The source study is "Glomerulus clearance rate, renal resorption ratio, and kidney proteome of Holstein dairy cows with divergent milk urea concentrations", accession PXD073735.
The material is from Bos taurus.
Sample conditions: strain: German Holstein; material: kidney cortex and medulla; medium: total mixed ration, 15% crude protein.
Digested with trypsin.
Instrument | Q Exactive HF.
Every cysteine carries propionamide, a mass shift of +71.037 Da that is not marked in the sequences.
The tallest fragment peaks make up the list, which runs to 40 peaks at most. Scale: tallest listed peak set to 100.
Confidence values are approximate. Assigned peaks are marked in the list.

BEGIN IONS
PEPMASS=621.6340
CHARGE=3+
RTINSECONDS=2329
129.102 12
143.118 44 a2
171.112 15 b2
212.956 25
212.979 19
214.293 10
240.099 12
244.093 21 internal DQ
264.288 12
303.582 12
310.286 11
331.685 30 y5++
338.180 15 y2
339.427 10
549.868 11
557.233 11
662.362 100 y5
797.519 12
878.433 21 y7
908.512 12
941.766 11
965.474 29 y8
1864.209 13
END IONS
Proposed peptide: AVDQLNEQSSEPNIYR
Confidence: high
Molecular formula: C78H123N23O30 | Matched intensity: 59% | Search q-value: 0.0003 | Source protein: Cathelicidin-1 (CATHL1, P22226) | Residues whose order the peaks leave open: A1-V2, D3-Q8, S10-E11, P12-I14, Y15-R16